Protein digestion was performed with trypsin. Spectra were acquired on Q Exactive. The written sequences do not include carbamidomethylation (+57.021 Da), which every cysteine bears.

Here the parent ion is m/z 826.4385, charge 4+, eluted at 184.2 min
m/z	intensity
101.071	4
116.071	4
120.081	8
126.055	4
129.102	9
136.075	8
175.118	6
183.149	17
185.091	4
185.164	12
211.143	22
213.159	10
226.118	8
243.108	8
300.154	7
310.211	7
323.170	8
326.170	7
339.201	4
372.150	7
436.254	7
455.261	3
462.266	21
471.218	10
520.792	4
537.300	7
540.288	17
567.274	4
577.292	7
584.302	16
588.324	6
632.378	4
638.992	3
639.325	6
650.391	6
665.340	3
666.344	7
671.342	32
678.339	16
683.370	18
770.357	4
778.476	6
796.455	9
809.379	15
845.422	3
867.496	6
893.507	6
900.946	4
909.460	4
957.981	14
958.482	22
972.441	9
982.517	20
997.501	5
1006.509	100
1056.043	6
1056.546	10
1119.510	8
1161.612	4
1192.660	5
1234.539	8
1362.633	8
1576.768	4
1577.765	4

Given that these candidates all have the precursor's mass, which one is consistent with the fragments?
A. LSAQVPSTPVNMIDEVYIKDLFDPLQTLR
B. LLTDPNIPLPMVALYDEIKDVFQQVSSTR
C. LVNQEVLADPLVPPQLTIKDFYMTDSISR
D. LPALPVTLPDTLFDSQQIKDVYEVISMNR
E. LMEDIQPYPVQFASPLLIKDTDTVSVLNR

C
Ion types: b and y; matched: 2 for A, 1 for B, 25 for C, 2 for D and 1 for E.

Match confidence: 99%
Assigned peaks: 175.12 y1, 462.27 y4, 577.29 y5, 678.34 y6, 809.38 y7, 972.44 y8, 1119.51 y9, 1234.54 y10, 1362.63 y11, 1576.77 y13, 845.42 y14^2+, 909.46 y15^2+, 957.98 y16^2+, 638.99 y16^3+, 1006.51 y17^2+, 671.34 y17^3+, 1056.04 y18^2+, 213.16 b2, 455.26 b4, 584.30 b5, 683.37 b6, 796.46 b7, 867.50 b8, 982.52 b9, 1192.66 b11, 900.95 y15-17^2+, 997.50 y17-18^2+, 567.27 b5-17, 666.34 b6-17, 185.16 a2, 183.15 internal PL-28, 211.14 internal PL, 226.12 internal PQ, 243.11 internal NQ, 300.15 internal LAD, 310.21 internal PLV, 323.17 internal PPQ, 326.17 internal DPL, 339.20 internal PQL, 372.15 internal NQE, 436.25 internal PPQL, 471.22 internal VNQE, 537.30 internal PPQLT, 632.38 internal PLVPPQ, 101.07 Imm-Q, 120.08 Imm-F, 136.08 Imm-Y, 639.33 y16^3+ isotope, 958.48 y16^2+ isotope, 1056.55 y18^2+ isotope, 1577.77 y13 isotope